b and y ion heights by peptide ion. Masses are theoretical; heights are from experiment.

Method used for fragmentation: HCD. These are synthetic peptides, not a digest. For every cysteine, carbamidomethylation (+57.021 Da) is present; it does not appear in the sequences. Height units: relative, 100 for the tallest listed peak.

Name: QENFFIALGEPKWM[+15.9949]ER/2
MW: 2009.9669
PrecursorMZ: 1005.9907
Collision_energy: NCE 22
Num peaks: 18
175.119 5 y1
451.197 8 y3
519.220 23 b4
637.276 8 y4
666.288 28 b5
779.372 33 b6
820.419 5 y13^2
850.409 26 b7
862.424 85 y6
877.440 33 y14^2
963.493 26 b8
991.467 21 y7
1048.488 100 y8
1149.557 23 b10
1161.572 38 y9
1232.609 77 y10
1345.693 28 y11
1492.762 28 y12

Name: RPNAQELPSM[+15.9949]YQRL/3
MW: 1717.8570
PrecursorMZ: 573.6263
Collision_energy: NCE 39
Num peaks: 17
132.102 21 y1
254.161 10 b2
288.203 5 y2
348.675 3 b6^2
368.204 7 b3
416.262 6 y3
439.241 13 b4
455.726 7 y7^2
567.300 30 b5
579.325 12 y4
696.342 100 b6
716.338 5 b12^2
726.360 4 y5
733.359 9 y12^2
809.426 14 b7
813.392 13 y6
910.445 18 y7

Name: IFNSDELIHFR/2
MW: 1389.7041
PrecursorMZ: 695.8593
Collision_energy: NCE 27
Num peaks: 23
175.119 10 y1
261.160 38 b2
322.187 20 y2
375.203 11 b3
407.732 2 y6^2
459.246 51 y3
462.235 5 b4
508.762 5 y8^2
565.783 62 y9^2
572.330 24 y4
577.262 4 b5
639.317 75 y10^2
685.414 19 y5
706.304 8 b6
814.457 26 y6
819.388 7 b7
929.484 31 y7
932.472 3 b8
1016.516 44 y8
1069.531 9 b9
1130.559 100 y9
1216.600 3 b10
1277.627 15 y10

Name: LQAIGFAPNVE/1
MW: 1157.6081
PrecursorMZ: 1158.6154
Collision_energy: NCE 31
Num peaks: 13
242.150 23 b2
247.129 3 y2
313.187 42 b3
361.172 4 y3
426.271 5 b4
458.225 100 y4
483.293 3 b5
529.262 28 y5
630.361 7 b6
701.398 9 b7
733.352 2 y7
846.436 2 y8
1011.562 2 b10

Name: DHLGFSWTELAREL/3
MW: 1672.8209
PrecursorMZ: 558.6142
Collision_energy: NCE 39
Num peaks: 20
132.102 10 y1
253.093 100 b2
261.145 2 y2
301.187 2 y5^2
329.153 2 b6^2
366.177 48 b3
417.246 15 y3
423.199 30 b4
488.283 84 y4
570.267 25 b5
601.367 86 y5
629.299 4 b11^2
657.299 23 b6
730.409 65 y6
831.457 41 y7
843.378 4 b7
944.426 2 b8
1017.536 1 y8
1073.469 3 b9
1104.568 2 y9

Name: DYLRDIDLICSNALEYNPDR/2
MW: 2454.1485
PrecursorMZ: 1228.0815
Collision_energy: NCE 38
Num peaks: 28
175.119 87 y1
279.098 32 b2
290.146 2 y2
387.199 28 y3
392.182 9 b3
501.242 10 y4
548.283 20 b4
663.310 30 b5
664.305 44 y5
775.369 12 b13^2
776.394 31 b6
891.421 100 b7
906.432 10 y7
977.469 8 y8
1004.505 15 b8
1032.494 3 y17^2
1117.589 17 b9
1170.568 54 y19^2
1178.544 11 y10
1277.620 3 b10
1338.574 26 y11
1451.658 11 y12
1549.732 2 b13
1564.742 25 y13
1662.816 2 b14
1679.769 4 y14
1791.858 2 b15
1792.853 3 y15

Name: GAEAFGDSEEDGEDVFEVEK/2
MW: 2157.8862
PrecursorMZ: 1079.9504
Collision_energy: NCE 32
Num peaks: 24
129.066 65 b2
147.113 22 y1
258.108 95 b3
276.155 34 y2
329.146 75 b4
375.224 46 y3
476.214 18 b5
504.266 53 y4
533.235 6 b6
648.262 8 b7
651.335 100 y5
735.294 4 b8
750.403 44 y6
865.430 36 y7
994.473 11 y8
1051.494 71 y9
1166.521 55 y10
1295.564 51 y11
1424.606 32 y12
1511.638 52 y13
1626.665 29 y14
1683.687 85 y15
1830.755 21 y16
1901.792 5 y17

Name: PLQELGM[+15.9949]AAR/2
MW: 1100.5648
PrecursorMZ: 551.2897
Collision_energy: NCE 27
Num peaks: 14
175.119 8 y1
211.144 50 b2
317.193 8 y3
339.203 38 b3
446.221 21 y8^2
464.229 4 y4
468.245 29 b4
502.763 12 y9^2
521.250 58 y5
581.329 17 b5
634.334 38 y6
763.377 58 y7
891.435 100 y8
1004.519 21 y9